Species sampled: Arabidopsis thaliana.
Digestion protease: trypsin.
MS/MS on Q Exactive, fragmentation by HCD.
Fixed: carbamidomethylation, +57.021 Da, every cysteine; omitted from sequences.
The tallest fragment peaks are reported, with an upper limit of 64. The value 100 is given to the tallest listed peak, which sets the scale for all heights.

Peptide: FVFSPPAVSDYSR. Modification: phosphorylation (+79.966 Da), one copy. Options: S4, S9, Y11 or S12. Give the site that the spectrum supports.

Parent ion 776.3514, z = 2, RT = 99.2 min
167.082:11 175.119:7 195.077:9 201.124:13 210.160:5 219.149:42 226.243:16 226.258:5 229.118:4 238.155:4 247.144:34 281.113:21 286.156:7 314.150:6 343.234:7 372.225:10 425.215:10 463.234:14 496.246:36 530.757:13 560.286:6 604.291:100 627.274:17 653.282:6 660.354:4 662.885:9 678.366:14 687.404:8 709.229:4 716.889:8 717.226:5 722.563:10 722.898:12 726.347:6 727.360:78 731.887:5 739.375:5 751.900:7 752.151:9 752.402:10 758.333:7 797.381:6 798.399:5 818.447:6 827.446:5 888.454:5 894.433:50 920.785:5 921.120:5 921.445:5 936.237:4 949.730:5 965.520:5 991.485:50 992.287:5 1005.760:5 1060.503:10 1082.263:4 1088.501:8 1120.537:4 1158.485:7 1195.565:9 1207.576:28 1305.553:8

The assignment to S4 agrees with y9 2+ at 496.246, y8 at 894.433 and y9 at 991.485, while the assignment to S9 does not. S4 fits y9 2+ at 496.246, y8 at 894.433 and y9 at 991.485; the alternative, Y11, fails to. Localization to S4 is in line with y9 2+ at 496.246, y8 at 894.433 and y9 at 991.485; localization to S12 is not. S4 bears the modification, and the peptide is FVFS[Phospho]PPAVSDYSR.

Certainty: 0.99
Explained peaks: 175.119 y1 | 219.149 a2 | 247.144 b2 | 425.215 y3 | 463.234 b4-H3PO4 | 496.246 y9 2+ | 530.757 y10-H3PO4 2+ | 560.286 b5-H3PO4 | 604.291 y11-H3PO4 2+ | 627.274 y5 | 653.282 y11 2+ | 726.347 y6 | 727.360 precursor-H3PO4 2+ | 797.381 y7 | 827.446 b8-H3PO4 | 894.433 y8 | 991.485 y9 | 1060.503 y10-H3PO4 | 1158.485 y10 | 1207.576 y11-H3PO4 | 1305.553 y11